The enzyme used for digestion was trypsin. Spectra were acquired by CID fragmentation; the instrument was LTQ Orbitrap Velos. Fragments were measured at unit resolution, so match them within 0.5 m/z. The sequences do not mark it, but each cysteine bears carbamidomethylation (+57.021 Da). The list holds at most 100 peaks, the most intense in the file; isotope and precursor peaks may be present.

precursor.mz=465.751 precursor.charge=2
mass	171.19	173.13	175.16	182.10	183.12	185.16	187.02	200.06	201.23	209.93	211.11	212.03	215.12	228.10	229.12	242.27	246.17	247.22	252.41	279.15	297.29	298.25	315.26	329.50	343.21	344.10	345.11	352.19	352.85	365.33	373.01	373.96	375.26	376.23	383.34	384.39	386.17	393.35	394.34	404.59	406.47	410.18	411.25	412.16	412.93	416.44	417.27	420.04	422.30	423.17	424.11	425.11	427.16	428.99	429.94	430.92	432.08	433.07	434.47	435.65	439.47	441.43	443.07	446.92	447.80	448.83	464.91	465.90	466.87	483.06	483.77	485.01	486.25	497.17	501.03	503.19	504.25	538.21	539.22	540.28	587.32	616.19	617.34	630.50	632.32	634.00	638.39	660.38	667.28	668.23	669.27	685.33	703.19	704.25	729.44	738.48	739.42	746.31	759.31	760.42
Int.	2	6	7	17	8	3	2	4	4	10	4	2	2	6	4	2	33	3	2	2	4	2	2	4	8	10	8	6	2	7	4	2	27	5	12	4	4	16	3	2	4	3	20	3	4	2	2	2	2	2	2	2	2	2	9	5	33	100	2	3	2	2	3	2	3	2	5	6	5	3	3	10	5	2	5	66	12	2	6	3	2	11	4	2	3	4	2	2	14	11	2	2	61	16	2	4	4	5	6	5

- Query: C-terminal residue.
  Arginine [R].

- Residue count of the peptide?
  Length: 8 residues.

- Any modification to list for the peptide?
  No modification to report.

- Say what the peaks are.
  - y1, 175.16
- y2, 246.17
- y3, 375.26
- y4, 503.19
- y5, 616.19
- y6, 703.19
- b2-H2O, 209.93
- b4-H2O, 410.18
- b4-NH3, 411.25
- b5-NH3, 539.22
- b6-H2O, 667.28
- a2, 200.06
- y3 M+1, 376.23
- b4-NH3 M+1, 412.16
- y4 M+1, 504.25
- y5 M+1, 617.34
- y6 M+1, 704.25

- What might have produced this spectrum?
  #1 QVSIQEAR (secure, 99%)

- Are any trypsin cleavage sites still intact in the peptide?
  There are none.

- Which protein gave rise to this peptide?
  Outer membrane efflux protein (PP_0805, Q88PP3), residues 400 to 407.